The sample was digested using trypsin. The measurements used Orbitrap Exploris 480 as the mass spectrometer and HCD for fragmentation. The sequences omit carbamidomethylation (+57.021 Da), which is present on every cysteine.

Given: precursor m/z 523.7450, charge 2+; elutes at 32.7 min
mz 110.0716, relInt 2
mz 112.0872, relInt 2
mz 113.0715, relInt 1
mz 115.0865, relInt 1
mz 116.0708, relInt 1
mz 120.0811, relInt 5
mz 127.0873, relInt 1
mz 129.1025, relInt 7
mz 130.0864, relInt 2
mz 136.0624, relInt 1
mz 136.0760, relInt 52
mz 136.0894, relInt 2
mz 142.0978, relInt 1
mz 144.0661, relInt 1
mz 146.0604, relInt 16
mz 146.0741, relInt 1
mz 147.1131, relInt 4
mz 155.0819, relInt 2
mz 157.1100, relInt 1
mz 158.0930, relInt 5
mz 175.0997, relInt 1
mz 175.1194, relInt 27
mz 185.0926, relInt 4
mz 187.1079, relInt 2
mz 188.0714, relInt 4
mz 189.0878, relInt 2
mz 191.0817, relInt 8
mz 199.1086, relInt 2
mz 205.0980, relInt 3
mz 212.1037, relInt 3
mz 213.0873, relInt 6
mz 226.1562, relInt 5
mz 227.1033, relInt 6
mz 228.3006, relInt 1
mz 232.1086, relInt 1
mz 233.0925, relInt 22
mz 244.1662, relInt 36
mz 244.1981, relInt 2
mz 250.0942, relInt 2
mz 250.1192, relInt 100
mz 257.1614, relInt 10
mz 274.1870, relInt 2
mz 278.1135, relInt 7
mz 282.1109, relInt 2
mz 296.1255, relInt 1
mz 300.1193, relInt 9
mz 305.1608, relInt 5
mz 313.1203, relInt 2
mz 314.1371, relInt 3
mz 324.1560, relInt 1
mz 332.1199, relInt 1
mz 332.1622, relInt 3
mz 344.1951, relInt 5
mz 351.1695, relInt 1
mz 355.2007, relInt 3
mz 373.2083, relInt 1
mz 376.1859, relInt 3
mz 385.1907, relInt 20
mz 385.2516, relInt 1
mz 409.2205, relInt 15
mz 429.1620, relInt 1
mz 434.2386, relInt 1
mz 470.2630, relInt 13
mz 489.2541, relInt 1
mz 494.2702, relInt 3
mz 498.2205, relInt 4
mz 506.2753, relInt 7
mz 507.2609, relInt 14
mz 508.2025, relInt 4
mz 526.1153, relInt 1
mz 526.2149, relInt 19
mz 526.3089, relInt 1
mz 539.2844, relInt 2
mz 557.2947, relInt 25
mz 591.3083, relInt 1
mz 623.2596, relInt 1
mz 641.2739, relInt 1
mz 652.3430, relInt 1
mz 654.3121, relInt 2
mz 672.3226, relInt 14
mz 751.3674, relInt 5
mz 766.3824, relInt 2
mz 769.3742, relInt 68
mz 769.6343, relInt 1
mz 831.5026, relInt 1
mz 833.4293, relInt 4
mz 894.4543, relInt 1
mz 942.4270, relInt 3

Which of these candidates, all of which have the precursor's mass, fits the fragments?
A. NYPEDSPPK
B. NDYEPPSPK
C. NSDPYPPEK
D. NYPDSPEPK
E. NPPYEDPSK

NYPDSPEPK, candidate D.

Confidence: near certain
Peak assignments:
- a2, 250.1192
- y7, 769.3742
- imm. Y, 136.0760
- y2, 244.1662
- y5, 557.2947
- y7++, 385.1907
- PDSPE internal, 526.2149
- y6, 672.3226
- y4, 470.2630
- PDS internal, 300.1193
- y1-H2O, 129.1025
- b2, 278.1135
- PD internal, 213.0873
- PE internal, 227.1033
- y2-H2O, 226.1562
- y7-H2O, 751.3674
- y1, 147.1131
- SP internal, 185.0926
- SPE internal, 314.1371
- y3-H2O, 355.2007
- y7-H2O++, 376.1859
- y5-H2O, 539.2844
- y1-NH3, 130.0864
- y6-H2O, 654.3121
- PDS-H2O internal, 282.1109
- PE-CO internal, 199.1086
- SPE-H2O internal, 296.1255
- PEP internal, 324.1560
- DSPE internal, 429.1620
- y3, 373.2083